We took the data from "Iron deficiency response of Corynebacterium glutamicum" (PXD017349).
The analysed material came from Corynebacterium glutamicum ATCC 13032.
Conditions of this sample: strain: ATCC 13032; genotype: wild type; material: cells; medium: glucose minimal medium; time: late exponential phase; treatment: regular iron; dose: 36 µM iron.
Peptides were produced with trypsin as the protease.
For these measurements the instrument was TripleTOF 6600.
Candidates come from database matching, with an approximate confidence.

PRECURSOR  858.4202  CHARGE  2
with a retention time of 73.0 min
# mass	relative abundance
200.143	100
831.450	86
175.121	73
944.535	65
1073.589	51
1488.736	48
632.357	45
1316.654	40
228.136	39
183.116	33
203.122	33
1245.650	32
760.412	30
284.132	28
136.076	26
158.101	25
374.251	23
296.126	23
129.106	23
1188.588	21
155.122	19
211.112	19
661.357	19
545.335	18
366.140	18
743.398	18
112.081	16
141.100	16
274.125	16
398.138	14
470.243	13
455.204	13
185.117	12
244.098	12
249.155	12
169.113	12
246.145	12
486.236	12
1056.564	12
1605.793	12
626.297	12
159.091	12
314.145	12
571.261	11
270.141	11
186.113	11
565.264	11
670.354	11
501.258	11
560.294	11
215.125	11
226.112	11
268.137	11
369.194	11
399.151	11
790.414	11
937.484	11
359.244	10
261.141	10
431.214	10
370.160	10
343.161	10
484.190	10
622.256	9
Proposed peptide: NLGDAGDELAQSWIAR - 0.99
Modified residues: none
Elemental formula: C73H114N22O26
Monoisotopic mass: 1714.8275 Da
Matched intensity: 50%
Bonds covered: 11 of 15
Organism: Corynebacterium glutamicum
Precursor neutral mass: 1714.826 Da
Annotated peaks: immonium W (159.091), y1 (175.121), a2 (200.143), b2-NH3 (211.112), b2 (228.136), y3 (359.244), y5 (632.357), y6-NH3 (743.398), y6 (760.412), y7 (831.450), y8 (944.535), y9-NH3 (1056.564), y9 (1073.589), y10 (1188.588), y11 (1245.650), y12 (1316.654), y14 (1488.736)
Apparently also in the isolation window: MVDPADNEVYLYTQFETADAKR, charge 3, m/z 859.40; its peaks: y3 (374.251), y7 (790.414), y8 (937.484), y13 (1605.793)